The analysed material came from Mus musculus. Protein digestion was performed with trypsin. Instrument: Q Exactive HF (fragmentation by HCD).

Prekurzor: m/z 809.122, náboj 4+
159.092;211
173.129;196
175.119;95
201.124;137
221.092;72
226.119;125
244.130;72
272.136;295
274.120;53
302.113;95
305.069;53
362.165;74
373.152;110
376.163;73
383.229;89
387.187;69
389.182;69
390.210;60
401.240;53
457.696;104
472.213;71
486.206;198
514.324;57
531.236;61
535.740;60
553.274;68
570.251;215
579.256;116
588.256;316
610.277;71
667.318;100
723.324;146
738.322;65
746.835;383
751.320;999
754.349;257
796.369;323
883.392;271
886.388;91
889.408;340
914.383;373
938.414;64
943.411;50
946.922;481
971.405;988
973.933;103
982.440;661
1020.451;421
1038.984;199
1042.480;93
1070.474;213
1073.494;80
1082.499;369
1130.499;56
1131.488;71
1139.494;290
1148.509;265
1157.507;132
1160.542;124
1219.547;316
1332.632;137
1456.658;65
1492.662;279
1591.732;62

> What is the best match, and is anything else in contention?
RN[Deamidated]GMAGYYGVSLADWVC[Carbamidomethyl]LAQHESNYNTR, near certain

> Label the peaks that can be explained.
751.320: b_7 | 971.405: b_9 | 982.440: y_16^2 | 946.922: y_15^2 | 1020.451: y_8 | 746.835: y_12^2 | 914.383: b_8 | 1082.499: y_18^2 | 889.408: y_14^2 | 796.369: y_13^2 | 588.256: b_6 | 1219.547: y_10 | 272.136: b_2 | 1139.494: b_11-H2O | 1492.662: y_12 | 883.392: y_7 | 1148.509: y_9 | 754.349: y_6 | 570.251: b_6-H2O | 1070.474: b_10 | 159.092: imm. W | 1038.984: y_17^2 | 486.206: b_9^2 | 173.129: SL-CO internal | 723.324: a_7 | 1332.632: y_11 | 201.124: SL internal | 1157.507: b_11 | 226.119: GVS-H2O internal | 1160.542: y_20^2 | 579.256: b_11^2 | 373.152: ADW internal | 457.696: b_8^2 | 973.933: y_16-NH3^2 | 667.318: y_5 | 175.119: y_1 | 302.113: DW internal | 1042.480: a_10 | 886.388: a_8 | 1073.494: y_18-H2O^2 | 376.163: b_7^2 | 244.130: GVS internal | 221.092: GY internal | 610.277: y_10^2 | 1131.488: y_9-NH3 | 387.187: SLAD internal | 553.274: y_4 | 738.322: y_12-NH3^2 | 1456.658: b_14 | 938.414: y_15-NH3^2 | 1591.732: y_13 | 531.236: b_5 | 535.740: b_10^2 | 390.210: y_3 | 1130.499: y_9-H2O | 274.120: DW-CO internal | 943.411: a_9

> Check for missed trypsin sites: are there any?
Missed sites: 1, after R1.

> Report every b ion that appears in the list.
b2, b5, b6, b7, b8, b9, b10, b11 and b14.

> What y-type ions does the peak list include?
y1, y3, y4, y5, y6, y7, y8, y9, y10, y11, y12, y13, y14, y15, y16, y17, y18 and y20.

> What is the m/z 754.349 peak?
m/z 754.349 corresponds to y_6, i.e. the last 6 residues (SNYNTR), charge 1+.